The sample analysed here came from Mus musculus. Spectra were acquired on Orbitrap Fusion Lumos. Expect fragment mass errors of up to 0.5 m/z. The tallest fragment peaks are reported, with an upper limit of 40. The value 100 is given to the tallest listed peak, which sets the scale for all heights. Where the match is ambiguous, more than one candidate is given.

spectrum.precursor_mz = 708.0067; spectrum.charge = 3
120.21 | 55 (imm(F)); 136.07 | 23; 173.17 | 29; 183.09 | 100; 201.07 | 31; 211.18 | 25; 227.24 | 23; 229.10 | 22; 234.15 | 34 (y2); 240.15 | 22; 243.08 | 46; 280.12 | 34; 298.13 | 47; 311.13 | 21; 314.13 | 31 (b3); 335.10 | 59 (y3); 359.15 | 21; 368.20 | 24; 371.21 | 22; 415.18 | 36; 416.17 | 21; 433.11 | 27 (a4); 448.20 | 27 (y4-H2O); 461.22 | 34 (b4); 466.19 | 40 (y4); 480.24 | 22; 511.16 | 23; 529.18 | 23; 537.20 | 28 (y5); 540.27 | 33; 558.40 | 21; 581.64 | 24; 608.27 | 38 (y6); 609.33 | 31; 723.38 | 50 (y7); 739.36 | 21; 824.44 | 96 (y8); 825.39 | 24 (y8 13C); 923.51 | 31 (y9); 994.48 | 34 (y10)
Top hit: (-nh3)-QDSFPISLEQAVTDAAMTSK - 99%
Molecular formula: C91H144N22O34S
Monoisotopic mass: 2120.9936 Da
Error: +2.2 ppm
Explained intensity: 45%
Cleavages seen: 11 of 19
Protein: Microtubule-associated protein 2 (Map2, P20357)
Species: Mus musculus
Precursor neutral mass: 2120.998 Da